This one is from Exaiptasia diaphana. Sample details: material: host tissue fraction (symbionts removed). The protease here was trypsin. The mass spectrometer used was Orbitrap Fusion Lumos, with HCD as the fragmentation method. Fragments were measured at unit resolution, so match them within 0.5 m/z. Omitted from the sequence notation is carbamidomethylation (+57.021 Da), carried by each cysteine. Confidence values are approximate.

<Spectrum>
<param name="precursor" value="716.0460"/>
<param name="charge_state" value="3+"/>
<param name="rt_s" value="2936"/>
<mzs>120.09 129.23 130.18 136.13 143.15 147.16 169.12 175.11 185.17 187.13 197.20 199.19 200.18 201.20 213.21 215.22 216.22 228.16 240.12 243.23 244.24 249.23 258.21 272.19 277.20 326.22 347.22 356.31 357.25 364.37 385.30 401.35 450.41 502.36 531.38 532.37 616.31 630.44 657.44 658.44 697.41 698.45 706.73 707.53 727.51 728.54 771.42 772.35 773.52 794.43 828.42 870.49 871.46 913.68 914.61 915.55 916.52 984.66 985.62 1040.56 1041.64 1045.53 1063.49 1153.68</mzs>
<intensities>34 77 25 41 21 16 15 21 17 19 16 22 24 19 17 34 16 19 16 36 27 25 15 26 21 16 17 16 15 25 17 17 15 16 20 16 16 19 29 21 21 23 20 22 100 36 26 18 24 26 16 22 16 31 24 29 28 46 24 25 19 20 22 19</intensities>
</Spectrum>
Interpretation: IEASTGSSSDQVASVPVAITVK [high, 99%]
Elemental formula: C91H156N24O35
Precursor mass error: -0.1 ppm
Matched intensity: 40%
Backbone bonds with an ion: 13 of 21
Species: Exaiptasia diaphana
Order not shown by the fragments: I1-E2, A3-S4, S9-Q11, S14-V15, A18-I19, T20-V21
Peak annotations:
| m/z | ion |
|---|---|
| 129.23 | y1-H2O |
| 147.16 | y1 |
| 215.22 | a2 |
| 228.16 | y2-H2O |
| 243.23 | b2 |
| 347.22 | y3 |
| 364.37 | y7++ |
| 401.35 | b4 |
| 502.36 | b5 |
| 531.38 | y5 |
| 630.44 | y6 |
| 707.53 | y14++ |
| 727.51 | y7 |
| 728.54 | y7 13C |
| 794.43 | y16++ |
| 913.68 | y9 |
| 984.66 | y10 |
| 985.62 | y10 13C |
| 1045.53 | b11-H2O |
| 1063.49 | b11 |